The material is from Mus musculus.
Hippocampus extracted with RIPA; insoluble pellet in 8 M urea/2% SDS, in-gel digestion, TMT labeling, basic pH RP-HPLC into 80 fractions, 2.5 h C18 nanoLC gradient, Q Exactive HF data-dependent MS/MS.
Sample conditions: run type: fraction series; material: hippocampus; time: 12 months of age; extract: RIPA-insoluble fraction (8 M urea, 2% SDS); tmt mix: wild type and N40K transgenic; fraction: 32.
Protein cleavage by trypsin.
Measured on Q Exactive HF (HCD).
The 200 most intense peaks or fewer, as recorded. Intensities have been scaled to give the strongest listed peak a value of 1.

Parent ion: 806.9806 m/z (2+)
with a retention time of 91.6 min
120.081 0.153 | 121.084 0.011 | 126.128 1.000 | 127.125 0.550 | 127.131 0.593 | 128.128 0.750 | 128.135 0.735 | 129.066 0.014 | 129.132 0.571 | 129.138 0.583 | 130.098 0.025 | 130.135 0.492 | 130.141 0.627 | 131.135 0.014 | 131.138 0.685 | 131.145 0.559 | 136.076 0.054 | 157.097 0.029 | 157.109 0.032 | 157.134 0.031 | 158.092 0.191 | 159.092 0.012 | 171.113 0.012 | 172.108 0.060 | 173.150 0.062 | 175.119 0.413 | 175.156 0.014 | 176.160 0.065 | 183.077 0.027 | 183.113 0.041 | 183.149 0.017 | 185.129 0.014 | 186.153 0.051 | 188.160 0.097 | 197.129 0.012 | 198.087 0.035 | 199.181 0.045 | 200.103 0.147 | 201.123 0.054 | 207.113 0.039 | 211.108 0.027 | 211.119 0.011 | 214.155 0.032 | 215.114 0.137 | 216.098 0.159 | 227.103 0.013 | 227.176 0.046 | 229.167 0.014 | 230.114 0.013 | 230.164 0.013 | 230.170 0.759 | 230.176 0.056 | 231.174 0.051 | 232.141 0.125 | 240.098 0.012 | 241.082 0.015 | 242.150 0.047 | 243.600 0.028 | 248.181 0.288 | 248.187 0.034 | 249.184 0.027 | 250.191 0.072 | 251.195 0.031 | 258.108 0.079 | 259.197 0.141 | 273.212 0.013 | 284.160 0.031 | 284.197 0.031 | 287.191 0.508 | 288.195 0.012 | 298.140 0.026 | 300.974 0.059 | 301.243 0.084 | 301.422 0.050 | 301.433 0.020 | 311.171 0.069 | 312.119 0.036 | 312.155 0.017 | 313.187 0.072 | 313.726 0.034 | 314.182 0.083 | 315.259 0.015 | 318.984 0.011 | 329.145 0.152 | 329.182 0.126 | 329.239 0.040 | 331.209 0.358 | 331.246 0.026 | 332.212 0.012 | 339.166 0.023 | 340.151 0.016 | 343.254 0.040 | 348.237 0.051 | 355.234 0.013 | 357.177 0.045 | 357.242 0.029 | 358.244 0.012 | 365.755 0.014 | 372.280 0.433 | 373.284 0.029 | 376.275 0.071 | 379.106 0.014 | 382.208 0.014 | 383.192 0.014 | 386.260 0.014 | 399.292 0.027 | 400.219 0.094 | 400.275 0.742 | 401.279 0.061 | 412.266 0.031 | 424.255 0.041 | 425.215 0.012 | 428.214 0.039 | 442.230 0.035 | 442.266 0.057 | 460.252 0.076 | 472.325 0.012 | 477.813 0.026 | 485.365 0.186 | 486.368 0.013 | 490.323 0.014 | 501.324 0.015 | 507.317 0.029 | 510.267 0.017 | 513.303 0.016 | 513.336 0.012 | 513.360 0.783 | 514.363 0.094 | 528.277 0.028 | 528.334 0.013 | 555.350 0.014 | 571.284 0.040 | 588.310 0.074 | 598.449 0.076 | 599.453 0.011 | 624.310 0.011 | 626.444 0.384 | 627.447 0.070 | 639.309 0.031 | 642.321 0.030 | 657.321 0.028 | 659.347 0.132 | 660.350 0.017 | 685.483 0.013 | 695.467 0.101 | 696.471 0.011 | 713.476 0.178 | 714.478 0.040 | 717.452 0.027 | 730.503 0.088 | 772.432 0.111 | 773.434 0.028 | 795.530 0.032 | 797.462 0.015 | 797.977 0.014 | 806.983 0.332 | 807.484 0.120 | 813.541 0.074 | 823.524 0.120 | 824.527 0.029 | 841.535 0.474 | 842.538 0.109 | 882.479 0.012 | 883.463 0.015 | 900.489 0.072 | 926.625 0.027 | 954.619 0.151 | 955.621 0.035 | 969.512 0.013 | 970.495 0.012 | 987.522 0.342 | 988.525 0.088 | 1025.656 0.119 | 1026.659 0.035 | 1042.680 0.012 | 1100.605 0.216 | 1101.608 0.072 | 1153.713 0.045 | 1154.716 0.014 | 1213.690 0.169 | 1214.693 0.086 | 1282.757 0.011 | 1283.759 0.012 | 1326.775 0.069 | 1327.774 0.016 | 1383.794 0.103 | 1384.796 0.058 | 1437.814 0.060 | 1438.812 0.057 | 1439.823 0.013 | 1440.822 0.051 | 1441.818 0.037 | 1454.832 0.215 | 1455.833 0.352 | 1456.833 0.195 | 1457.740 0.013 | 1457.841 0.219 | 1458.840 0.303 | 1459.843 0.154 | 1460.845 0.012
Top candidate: [TMT6plex]-GLLISQIAQEVGR [99%]
Mods: a TMT 6/10/11-plex tag on the N-terminus
Elemental formula: C68[13C]4H126N19[15N]O21
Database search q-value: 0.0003
Neutral mass: 1611.947 Da
Residues whose order the peaks leave open: none
Peak identities:
reporter 126.128
b(3) 513.360
tag ion 230.170
reporter 128.128
b(2) 400.275
reporter 128.135
reporter 131.138
reporter 130.141
reporter 127.131
reporter 129.138
reporter 129.132
reporter 131.145
reporter 127.125
b(1) 287.191
reporter 130.135
b(6) 841.535
a(2) 372.280
y(1) 175.119
b(4) 626.444
y(3) 331.209
y(9) 987.522
precursor++ 806.983
y(10) 1100.605
y(1)-NH3 158.092
a(3) 485.365
b(5) 713.476
y(11) 1213.690
SQ internal 216.098
AQE internal 329.145
b(7) 954.619
AQ internal 200.103
a(1) 259.197
y(2)-NH3 215.114
y(6) 659.347
ISQ internal 329.182
y(2) 232.141
precursor++ M+1 807.484
b(6)-H2O 823.524
b(8) 1025.656
y(7) 772.432
b(6) M+1 842.538
b(5)-H2O 695.467
b(3) M+1 514.363
SQIA internal 400.219
y(9) M+1 988.525
y(11) M+1 1214.693
y(3)-NH3 314.182
QE internal 258.108
y(4) 460.252
a(4) 598.449
y(5) 588.310
a(6) 813.541
y(10) M+1 1101.608
QIA internal 313.187
y(8) 900.489
b(4) M+1 627.447
y(12) 1326.775
ISQ-H2O internal 311.171
b(2) M+1 401.279
AQ-CO internal 172.108
LISQ internal 442.266
IS internal 201.123
tag ion M+1 231.174
QI internal 242.150
LL internal 227.176
LL-CO internal 199.181
b(9) 1153.713
QEV internal 357.177
IS-H2O internal 183.113
y(5)-NH3 571.284
b(5) M+1 714.478
AQEV internal 428.214
b(8) M+1 1026.659
IAQE internal 442.230
SQ-H2O internal 198.087
b(7) M+1 955.621
y(1)-H2O 157.109
QI-CO internal 214.155
IA-CO internal 157.134
y(6)-NH3 642.321
a(2) M+1 373.284
VG internal 157.097
b(6)-H2O M+1 824.527
y(7) M+1 773.434
a(7) 926.625
QEV-H2O internal 339.166
y(6) M+1 660.350
y(12) M+1 1327.774
y(8)-NH3 883.463
reporter 131.135
IA internal 185.129
precursor-H2O++ 797.977
b(9) M+1 1154.716
a(5) 685.483
y(9)-H2O 969.512
a(3) M+1 486.368
QE-CO internal 230.114
QE-H2O internal 240.098
b(10) M+1 1283.759
y(3) M+1 332.212
y(8)-H2O 882.479
b(1) M+1 288.195
y(9)-NH3 970.495
b(5)-H2O M+1 696.471
a(4) M+1 599.453
b(10) 1282.757